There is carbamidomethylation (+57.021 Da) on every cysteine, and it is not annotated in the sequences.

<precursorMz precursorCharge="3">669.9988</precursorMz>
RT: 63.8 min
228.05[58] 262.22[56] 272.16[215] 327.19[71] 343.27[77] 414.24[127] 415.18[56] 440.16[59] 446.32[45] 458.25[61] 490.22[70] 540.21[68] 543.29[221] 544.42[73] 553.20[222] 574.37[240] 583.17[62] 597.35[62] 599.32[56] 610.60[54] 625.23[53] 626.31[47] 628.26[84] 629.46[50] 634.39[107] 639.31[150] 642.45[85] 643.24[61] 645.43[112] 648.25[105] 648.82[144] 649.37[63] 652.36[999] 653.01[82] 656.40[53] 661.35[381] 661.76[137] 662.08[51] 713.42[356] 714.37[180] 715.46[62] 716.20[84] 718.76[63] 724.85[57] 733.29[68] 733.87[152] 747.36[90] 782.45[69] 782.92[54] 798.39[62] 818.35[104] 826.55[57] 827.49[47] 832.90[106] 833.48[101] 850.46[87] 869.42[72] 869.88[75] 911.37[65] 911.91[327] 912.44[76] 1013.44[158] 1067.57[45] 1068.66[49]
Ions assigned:
y2 +PR: 272.16
y3 +A: 343.27
y4 +A: 414.24
y6 +IE: 656.40
y7 +G: 713.42
y8 +L: 826.55
y16++: 832.90
y18++ +SA: 911.91
b5: 446.32
b13++: 648.25
b17++: 833.48
y10-H2O: 1067.57
b4-H2O: 327.19
a7: 652.36
y5 or b6: 543.29
y6-NH3 or b13-H2O++: 639.31
y7 isotope: 714.37
Best match: SVSATPHEGGCVLGIEAAPR (99%)
Elemental formula: C84H138N26O29S
Calculated monoisotopic mass: 2006.9844 Da
Error: -4.9 ppm
Share of listed intensity explained: 44%
Backbone bonds with an ion: 9 of 19

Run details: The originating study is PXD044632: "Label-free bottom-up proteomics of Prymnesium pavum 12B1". Biological source: Prymnesium parvum. Sample details: strain: 12B1; material: lyophilized cell pellet; extract: tryptic peptides (urea/SDS lysate). Digested with trypsin. Fragmentation was carried out by CID, with Orbitrap Fusion as the instrument. Fragment masses are of low resolution, good to about 0.5 m/z.